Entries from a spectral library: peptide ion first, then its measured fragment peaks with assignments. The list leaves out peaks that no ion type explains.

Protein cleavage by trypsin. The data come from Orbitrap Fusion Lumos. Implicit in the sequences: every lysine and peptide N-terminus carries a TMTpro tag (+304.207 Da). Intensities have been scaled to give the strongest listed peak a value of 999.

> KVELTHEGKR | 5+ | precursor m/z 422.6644
110.071 244 imm H
305.214 167 whole tag
310.853 207 y5^3
332.724 161 y3^2
369.262 696 b1^2
397.246 317 y4^2
418.796 579 b2^2
465.776 526 y5^2
483.318 999 b3^2
516.300 413 y6^2
539.860 303 b4^2
572.840 175 y7^2
581.378 57 b5-H2O^2
581.881 67 b5-H2O^2 M+1
590.386 128 b5^2
628.357 85 y8-H2O^2
637.363 218 y8^2
686.897 101 y9^2
Confidence: 99%

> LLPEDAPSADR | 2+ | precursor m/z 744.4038
175.119 206 y1
305.215 75 whole tag
390.304 105 a1
418.299 428 b1
448.217 27 y4
503.387 32 a2
528.242 93 y5-NH3
531.384 375 b2
545.267 102 y5
599.279 63 y6-NH3
616.304 999 y6
731.332 92 y7
757.482 41 b4
860.383 43 y8
872.507 253 b5
943.547 67 b6
957.426 373 y9
1070.511 145 y10
Confidence: 99%

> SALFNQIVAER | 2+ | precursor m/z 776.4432
175.119 769 y1
305.214 522 whole tag
358.172 268 y3-NH3
375.199 255 y3
390.176 176 internal FNQ
392.247 586 b1
435.290 196 a2
463.284 543 b2
474.267 344 y4
503.261 138 internal LFNQ
548.372 211 a3
576.367 999 b3
587.350 256 y5
715.410 163 y6
723.435 779 b4
767.436 268 precursor-H2O^2
767.937 296 precursor-NH3^2
829.452 338 y7
837.479 517 b5
965.536 848 b6
976.521 613 y8
1078.621 355 b7
1089.605 437 y9
1160.641 801 y10
1177.691 163 b8
1248.716 243 b9
Confidence: 99%